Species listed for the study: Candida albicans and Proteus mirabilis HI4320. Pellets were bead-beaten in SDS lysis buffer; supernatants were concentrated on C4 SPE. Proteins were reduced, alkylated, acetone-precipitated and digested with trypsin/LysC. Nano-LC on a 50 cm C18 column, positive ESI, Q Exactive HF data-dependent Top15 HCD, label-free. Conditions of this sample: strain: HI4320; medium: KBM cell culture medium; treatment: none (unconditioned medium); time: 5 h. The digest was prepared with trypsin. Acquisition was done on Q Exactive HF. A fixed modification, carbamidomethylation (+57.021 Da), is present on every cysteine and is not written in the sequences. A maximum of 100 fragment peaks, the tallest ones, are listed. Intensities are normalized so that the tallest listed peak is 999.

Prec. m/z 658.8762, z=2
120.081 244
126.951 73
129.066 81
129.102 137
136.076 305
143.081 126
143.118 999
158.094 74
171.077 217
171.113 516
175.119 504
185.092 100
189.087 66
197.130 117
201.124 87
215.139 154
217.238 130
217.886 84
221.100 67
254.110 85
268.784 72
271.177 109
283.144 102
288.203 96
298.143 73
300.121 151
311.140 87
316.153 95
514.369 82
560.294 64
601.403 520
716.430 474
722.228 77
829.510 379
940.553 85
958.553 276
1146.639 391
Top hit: AVSTELDSLLLR
Probability correct: 99%
Mods: none | Molecular formula: C57H101N15O20 | Calculated monoisotopic mass: 1315.7347 Da | Error: +2.4 ppm | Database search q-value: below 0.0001 | From protein: Plasmid-related membrane protein (PMI2454, B4EWS1) | Taxon: Proteus mirabilis | Order not fixed by the main ion series: A1-V2, S3-T4
Marked peaks: 143.118 (a2), 158.094 (y1-NH3), 171.077 (ST-H2O internal), 171.113 (b2), 175.119 (y1), 189.087 (ST internal), 201.124 (SL internal), 271.177 (y2-NH3), 288.203 (y2), 514.369 (y4), 601.403 (y5), 716.430 (y6), 829.510 (y7), 940.553 (y8-H2O), 958.553 (y8), 1146.639 (y10)